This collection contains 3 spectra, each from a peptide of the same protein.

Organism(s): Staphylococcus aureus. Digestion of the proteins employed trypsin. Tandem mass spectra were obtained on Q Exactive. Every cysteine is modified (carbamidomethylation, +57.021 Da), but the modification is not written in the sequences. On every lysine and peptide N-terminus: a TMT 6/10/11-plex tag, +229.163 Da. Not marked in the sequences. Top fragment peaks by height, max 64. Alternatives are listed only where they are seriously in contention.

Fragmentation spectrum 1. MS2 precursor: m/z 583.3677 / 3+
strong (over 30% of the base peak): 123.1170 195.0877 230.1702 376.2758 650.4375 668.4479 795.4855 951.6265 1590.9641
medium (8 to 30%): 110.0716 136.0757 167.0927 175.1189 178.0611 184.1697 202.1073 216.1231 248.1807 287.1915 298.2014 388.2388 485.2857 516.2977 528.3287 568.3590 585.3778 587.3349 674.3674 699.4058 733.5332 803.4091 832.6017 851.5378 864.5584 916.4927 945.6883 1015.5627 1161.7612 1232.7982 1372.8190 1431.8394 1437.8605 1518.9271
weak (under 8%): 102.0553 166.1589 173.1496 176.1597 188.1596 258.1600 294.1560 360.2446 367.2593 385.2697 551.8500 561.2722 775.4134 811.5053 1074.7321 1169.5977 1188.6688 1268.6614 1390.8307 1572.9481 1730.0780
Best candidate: GTQASEIVKK
Confidence: high
Interpreted peaks: y1 376.2758, y2 733.5332, y3 832.6017, y4 945.6883, y5 1074.7321, y6 1161.7612, y7 1232.7982, b1 287.1915, b2 388.2388, b3 516.2977, b4 587.3349, b5 674.3674, b6 803.4091, b7 916.4927, b8 1015.5627, b9 1372.8190, a2 360.2446, a6 775.4134, immonium E 102.0553, tag ion 230.1702

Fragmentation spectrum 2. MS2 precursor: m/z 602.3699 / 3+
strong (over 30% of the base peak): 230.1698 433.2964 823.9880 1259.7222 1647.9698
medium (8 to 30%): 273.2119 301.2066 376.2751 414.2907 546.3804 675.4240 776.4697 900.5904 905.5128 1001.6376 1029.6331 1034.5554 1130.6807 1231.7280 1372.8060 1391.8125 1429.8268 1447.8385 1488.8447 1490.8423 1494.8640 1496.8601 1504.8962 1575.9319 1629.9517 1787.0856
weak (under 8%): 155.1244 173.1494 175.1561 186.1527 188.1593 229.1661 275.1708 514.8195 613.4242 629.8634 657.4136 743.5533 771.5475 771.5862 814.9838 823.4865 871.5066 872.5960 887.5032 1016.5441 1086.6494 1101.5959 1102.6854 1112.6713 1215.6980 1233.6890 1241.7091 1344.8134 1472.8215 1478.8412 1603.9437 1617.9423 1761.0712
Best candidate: AIKEETELGK
Confidence: high
Interpreted peaks: y1 376.2751, y2 433.2964, y3 546.3804, y4 675.4240, y5 776.4697, y6 905.5128, y7 1034.5554, y8 1391.8125, y9 1504.8962, b1 301.2066, b2 414.2907, b3 771.5475, b4 900.5904, b5 1029.6331, b6 1130.6807, b7 1259.7222, b8 1372.8060, b9 1429.8268, y4-H2O 657.4136, y6-H2O 887.5032, y7-H2O 1016.5441, b6-H2O 1112.6713, b7-H2O 1241.7091, a1 273.2119, a3 743.5533, a4 872.5960, a5 1001.6376, a6 1102.6854, a7 1231.7280, a8 1344.8134, tag ion 230.1698

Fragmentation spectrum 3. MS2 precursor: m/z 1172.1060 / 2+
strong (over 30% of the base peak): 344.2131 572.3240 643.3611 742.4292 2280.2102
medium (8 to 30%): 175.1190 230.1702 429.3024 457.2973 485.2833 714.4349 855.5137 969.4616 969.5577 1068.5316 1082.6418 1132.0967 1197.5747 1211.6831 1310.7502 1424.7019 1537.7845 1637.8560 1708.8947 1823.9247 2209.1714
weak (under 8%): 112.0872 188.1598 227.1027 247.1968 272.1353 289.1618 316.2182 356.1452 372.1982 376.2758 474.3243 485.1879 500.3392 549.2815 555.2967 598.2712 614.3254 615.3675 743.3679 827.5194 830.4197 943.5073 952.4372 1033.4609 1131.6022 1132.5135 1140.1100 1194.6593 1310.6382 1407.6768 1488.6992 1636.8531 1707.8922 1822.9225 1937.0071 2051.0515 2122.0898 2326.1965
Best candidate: NIDAVINIEVPEEELM[+15.9949]NR
Confidence: high
Interpreted peaks: y1 175.1190, y2 289.1618, y4 549.2815, y8 1033.4609, y12 1488.6992, b1 344.2131, b2 457.2973, b3 572.3240, b4 643.3611, b5 742.4292, b6 855.5137, b7 969.5577, b8 1082.6418, b9 1211.6831, b10 1310.7502, y2-NH3 272.1353, y3-CH4SO 372.1982, y4-CH4SO 485.2833, y5-CH4SO 614.3254, y6-CH4SO 743.3679, y8-CH4SO 969.4616, y9-CH4SO 1068.5316, y10-CH4SO 1197.5747, y12-CH4SO 1424.7019, y13-CH4SO 1537.7845, y14-CH4SO 1636.8531, y15-CH4SO 1707.8922, y16-CH4SO 1822.9225, b3-NH3 555.2967, b9-NH3 1194.6593, a1 316.2182, a2 429.3024, a4 615.3675, a5 714.4349, a6 827.5194, p-CH4SO 2+ 1140.1100, internal-PE 227.1027, internal-PEE 356.1452, internal-PEEE 485.1879, internal-PEEEL 598.2712, immonium R-NH3 112.0872, tag ion 230.1702

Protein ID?
Adenylate kinase (adk, P65201).

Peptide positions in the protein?
GTQASEIVKK (14-23), AIKEETELGK (38-47), NIDAVINIEVPEEELMNR (106-123).

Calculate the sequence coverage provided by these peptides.
Covered residues: 38/215 (18%).